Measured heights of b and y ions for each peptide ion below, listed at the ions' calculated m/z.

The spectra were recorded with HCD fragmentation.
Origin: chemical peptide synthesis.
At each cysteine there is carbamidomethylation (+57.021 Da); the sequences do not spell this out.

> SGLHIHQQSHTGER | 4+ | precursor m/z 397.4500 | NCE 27
145.061 [1500] <b2>
175.119 [2300] <y1>
231.619 [900] <y4²⁺>
258.145 [200] <b3>
300.148 [800] <y5²⁺>
304.162 [400] <y2>
323.177 [1000] <b6²⁺>
343.664 [700] <y6²⁺>
360.504 [1400] <y9³⁺>
361.183 [4800] <y3>
375.856 [300] <b10³⁺>
387.206 [400] <b7²⁺>
395.204 [1200] <b4>
398.199 [2000] <y10³⁺>
409.539 [200] <b11³⁺>
443.885 [10000] <y11³⁺>
451.236 [600] <b8²⁺>
462.231 [5698] <y4>
471.560 [300] <b13³⁺>
471.723 [900] <y8²⁺>
481.580 [3301] <y12³⁺>
494.752 [600] <b9²⁺>
500.587 [7998] <y13³⁺>
508.288 [500] <b5>
540.253 [6401] <y9²⁺>
563.281 [200] <b10²⁺>
596.794 [3401] <y10²⁺>
599.290 [1400] <y5>
645.347 [700] <b6>
665.324 [1000] <y11²⁺>
686.322 [1600] <y6>
773.405 [200] <b7>
814.380 [900] <y7>
901.464 [300] <b8>
942.439 [800] <y8>
988.496 [200] <b9>

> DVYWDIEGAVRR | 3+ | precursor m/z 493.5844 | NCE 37
175.119 [3601] <y1>
215.103 [2100] <b2>
279.677 [2600] <y5²⁺>
331.220 [200] <y2>
344.198 [1100] <y6²⁺>
378.166 [200] <b3>
400.741 [9800] <y7²⁺>
430.288 [200] <y3>
458.254 [7300] <y8²⁺>
501.326 [200] <y4>
551.294 [10000] <y9²⁺>
558.347 [2000] <y5>
632.825 [9902] <y10²⁺>
687.390 [1400] <y6>
800.474 [600] <y7>
915.501 [1200] <y8>
1101.580 [200] <y9>

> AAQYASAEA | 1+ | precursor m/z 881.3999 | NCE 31
143.081 [1801] <b2>
219.098 [300] <y2>
271.140 [10000] <b3>
290.135 [400] <y3>
434.203 [5098] <b4>
448.204 [400] <y5>
505.241 [3601] <b5>
592.273 [1500] <b6>
611.267 [800] <y6>
663.310 [1100] <b7>
792.352 [600] <b8>

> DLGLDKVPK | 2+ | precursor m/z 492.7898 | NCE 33
147.113 [1818] <y1>
229.118 [5151] <b2>
244.166 [10000] <y2>
286.140 [4546] <b3>
343.234 [1212] <y3>
350.224 [606] <y6²⁺>
378.734 [5151] <y7²⁺>
399.224 [909] <b4>
435.276 [3030] <y8²⁺>
471.329 [1212] <y4>
586.356 [2424] <y5>
642.346 [606] <b6>
699.440 [909] <y6>
741.414 [2122] <b7>
756.461 [6665] <y7>

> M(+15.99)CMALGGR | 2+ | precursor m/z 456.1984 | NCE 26
175.119 [500] <y1>
232.140 [600] <y2>
289.162 [5298] <y3>
308.073 [4399] <b2>
382.681 [400] <y7²⁺>
402.246 [4700] <y4>
439.114 [2800] <b3>
473.283 [9702] <y5>
510.151 [1100] <b4>
604.324 [10000] <y6>
623.235 [200] <b5>
764.354 [3000] <y7>

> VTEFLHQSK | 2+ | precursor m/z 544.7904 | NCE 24
147.113 [900] <y1>
201.123 [4199] <b2>
234.145 [1300] <y2>
330.166 [1000] <b3>
362.203 [1700] <y3>
380.211 [400] <y6²⁺>
444.732 [3999] <y7²⁺>
477.234 [1100] <b4>
495.256 [10000] <y8²⁺>
499.262 [4600] <y4>
590.318 [600] <b5>
612.346 [3000] <y5>
727.377 [1400] <b6>
759.415 [5098] <y6>
855.436 [1000] <b7>
888.457 [8701] <y7>
942.468 [700] <b8>
989.505 [2700] <y8>